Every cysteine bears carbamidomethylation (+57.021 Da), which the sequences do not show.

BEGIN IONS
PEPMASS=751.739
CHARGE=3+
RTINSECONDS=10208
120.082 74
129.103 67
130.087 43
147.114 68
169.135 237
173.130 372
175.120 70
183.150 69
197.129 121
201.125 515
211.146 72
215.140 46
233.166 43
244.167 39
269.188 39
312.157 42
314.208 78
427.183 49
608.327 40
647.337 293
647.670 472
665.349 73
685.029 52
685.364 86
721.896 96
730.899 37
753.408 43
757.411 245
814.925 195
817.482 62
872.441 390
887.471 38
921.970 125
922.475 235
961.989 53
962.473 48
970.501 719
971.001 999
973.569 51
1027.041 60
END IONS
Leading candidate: SLLPVDDAINGLSEEQRQLR - secure, 99%
Mods: none | Molecular formula: C95H161N29O34 | Monoisotopic mass: 2252.1761 Da | Share of listed intensity explained: 89% | Bonds covered: 10 of 19 | Protein's organism: Homo sapiens | Measured neutral mass: 2252.195 Da | Residues whose order the peaks leave open: S1-L2, G11-L19
Labelled peaks:
971.001 → y17++ iso1
970.501 → y17++
201.125 → b2
647.670 → y17+++ iso1
872.441 → y15++
173.130 → a2
647.337 → y17+++
757.411 → y13++
169.135 → internal PV-CO
922.475 → y16++ iso1
814.925 → y14++
921.970 → y16++
197.129 → internal PV
721.896 → y12++
685.364 → y18+++ iso1
314.208 → b3
665.349 → y11++
211.146 → internal LP
175.120 → y1
183.150 → internal LP-CO
1027.041 → y18++
961.989 → y17-NH3++
685.029 → y18+++
427.183 → internal PVDD
312.157 → internal PVD
608.327 → y10++

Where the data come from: Sample origin: Homo sapiens. Sample details: method: Q Exactive, LC-MS/MS. For these spectra the fragmentation method was HCD.